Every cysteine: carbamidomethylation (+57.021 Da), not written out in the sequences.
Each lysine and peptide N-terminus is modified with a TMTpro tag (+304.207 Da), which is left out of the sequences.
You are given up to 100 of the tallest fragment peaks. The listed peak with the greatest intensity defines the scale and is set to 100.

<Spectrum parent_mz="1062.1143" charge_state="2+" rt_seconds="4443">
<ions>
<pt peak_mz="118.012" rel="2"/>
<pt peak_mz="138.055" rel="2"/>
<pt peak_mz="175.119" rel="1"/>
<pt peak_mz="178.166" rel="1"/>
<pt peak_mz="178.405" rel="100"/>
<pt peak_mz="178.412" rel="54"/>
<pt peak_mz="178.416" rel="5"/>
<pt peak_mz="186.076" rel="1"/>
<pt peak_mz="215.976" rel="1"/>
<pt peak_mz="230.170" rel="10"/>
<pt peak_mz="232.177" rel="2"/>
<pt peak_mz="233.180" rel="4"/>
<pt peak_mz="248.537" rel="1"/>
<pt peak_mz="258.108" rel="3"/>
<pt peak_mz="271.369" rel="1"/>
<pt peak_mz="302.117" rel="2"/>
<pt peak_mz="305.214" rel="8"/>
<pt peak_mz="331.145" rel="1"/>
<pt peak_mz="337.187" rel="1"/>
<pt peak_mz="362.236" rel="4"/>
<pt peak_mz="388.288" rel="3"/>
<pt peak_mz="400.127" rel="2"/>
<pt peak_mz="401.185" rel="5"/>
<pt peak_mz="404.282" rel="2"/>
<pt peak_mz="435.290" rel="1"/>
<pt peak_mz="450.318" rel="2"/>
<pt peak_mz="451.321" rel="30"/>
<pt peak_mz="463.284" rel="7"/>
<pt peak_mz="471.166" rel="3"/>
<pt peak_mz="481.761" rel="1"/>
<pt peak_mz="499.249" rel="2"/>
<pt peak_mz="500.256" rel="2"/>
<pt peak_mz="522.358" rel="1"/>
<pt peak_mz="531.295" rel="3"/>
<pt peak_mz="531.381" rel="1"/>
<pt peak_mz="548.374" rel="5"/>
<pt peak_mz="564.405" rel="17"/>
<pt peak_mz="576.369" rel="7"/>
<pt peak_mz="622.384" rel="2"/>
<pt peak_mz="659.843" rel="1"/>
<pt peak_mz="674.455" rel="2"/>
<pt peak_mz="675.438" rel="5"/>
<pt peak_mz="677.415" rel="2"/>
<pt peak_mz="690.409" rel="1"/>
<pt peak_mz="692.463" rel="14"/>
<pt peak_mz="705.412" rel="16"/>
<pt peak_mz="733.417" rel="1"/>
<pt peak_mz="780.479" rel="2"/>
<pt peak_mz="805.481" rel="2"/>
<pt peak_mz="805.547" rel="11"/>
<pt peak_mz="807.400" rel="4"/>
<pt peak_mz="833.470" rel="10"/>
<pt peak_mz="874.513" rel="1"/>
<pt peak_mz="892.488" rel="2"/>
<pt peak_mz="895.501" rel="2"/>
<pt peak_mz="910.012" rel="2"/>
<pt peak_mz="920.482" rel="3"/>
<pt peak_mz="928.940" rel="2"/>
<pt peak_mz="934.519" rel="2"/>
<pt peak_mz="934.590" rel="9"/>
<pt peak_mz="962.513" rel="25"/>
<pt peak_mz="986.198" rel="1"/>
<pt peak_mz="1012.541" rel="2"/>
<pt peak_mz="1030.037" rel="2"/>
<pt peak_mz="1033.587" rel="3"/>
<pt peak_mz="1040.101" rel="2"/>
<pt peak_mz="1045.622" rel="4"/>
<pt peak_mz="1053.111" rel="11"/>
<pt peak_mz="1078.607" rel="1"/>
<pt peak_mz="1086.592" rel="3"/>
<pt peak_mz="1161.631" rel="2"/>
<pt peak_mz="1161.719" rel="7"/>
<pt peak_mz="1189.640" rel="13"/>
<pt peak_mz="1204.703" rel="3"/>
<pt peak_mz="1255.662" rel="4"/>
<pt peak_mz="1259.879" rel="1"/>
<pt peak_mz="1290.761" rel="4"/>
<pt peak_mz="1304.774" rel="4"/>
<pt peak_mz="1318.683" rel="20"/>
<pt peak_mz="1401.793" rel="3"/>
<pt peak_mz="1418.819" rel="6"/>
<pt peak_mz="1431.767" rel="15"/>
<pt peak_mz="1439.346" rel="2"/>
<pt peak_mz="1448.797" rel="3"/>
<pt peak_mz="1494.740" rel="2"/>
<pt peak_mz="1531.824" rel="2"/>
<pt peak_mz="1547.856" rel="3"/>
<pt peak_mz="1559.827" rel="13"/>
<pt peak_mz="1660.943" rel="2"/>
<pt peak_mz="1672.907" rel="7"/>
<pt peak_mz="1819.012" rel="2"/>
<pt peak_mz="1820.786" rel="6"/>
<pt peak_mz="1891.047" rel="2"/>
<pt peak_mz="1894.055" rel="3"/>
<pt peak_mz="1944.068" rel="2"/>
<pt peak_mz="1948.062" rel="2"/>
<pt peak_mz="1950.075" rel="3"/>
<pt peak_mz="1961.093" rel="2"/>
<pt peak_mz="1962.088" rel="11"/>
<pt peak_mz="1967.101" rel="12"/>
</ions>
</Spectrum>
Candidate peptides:
#1 GTLEQEVQELQLK (0.99)
Monoisotopic mass: 2122.2131 Da | Matched intensity: 47% | Protein: A-kinase anchor protein 9 (AKAP9, Q99996) | Protein's organism: Homo sapiens
Matched peaks: 451.321 is y1, 962.513 is b6, 1318.683 is b9, 564.405 is y2, 705.412 is b4, 1431.767 is b10, 692.463 is y3, 1559.827 is b11, 1189.640 is b8, 805.547 is y4, 1053.111 is parent-18^2, 833.470 is b5, 934.590 is y5, 305.214 is intact tag, 1672.907 is b12, 463.284 is b2, 576.369 is b3, 1161.719 is y7, 1418.819 is y9, 548.374 is a3, 675.438 is y3-17, 1045.622 is y6-17, 1290.761 is y8, 362.236 is b1, 258.108 is int EQ, 1547.856 is y10, 1401.793 is y9-17, 934.519 is a6, 1660.943 is y11, 1531.824 is a11, 805.481 is a5, 677.415 is a4, 674.455 is y3-18, 499.249 is int QELQ, 435.290 is a2

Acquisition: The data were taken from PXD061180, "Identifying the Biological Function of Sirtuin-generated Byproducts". The origin of the sample is Homo sapiens. Sample conditions: strain: HCT116; material: cell lysate; extract: soluble fraction after 48-58 °C heat gradient; multiplexed treatments: water control, O-acetyl-ADP-ribose, ADP-ribose, nicotinamide, NAD, AMP (1 mM each). The proteins underwent trypsin digestion. Instrument used: Orbitrap Fusion Lumos. Fragmentation used: HCD.